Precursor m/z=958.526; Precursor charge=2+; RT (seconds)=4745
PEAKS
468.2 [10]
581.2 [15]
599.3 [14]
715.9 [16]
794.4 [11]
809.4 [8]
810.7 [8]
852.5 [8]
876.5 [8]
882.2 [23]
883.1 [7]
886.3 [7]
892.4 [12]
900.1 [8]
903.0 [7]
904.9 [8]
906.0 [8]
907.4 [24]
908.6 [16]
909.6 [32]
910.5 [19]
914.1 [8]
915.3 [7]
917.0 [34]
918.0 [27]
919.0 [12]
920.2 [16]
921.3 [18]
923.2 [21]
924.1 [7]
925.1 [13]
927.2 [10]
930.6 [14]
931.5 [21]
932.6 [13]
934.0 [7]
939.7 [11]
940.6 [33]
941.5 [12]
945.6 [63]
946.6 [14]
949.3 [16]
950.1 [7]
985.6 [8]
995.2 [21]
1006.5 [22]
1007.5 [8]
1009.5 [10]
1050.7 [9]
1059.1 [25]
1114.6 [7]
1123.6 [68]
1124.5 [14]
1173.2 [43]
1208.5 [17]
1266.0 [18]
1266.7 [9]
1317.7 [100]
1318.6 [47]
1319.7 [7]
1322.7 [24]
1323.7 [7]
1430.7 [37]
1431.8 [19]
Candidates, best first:
1) GDVTILPTLVINDVQYR (90%)
Chemical formula: C86H142N22O27
Theoretical neutral mass: 1915.0415 Da
Explained intensity: 31%
Bond coverage: 5 of 16
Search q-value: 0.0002
Order not fixed by the main ion series: G1-I5, P7-L9, N12-R17
Identified fragments: 468.2 (b5-H2O); 581.2 (b6-H2O); 599.3 (b6); 715.9 (y12++); 794.4 (y6); 892.4 (b9-H2O); 907.4 (y7); 908.6 (y7 isotope); 1006.5 (y8); 1007.5 (y8 isotope); 1009.5 (b10); 1317.7 (y11); 1318.6 (y11 isotope); 1430.7 (y12); 1431.8 (y12 isotope)

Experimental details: Proteins were digested with trypsin. Fragmentation type: CID. Fragment masses are of low resolution, good to about 0.5 m/z.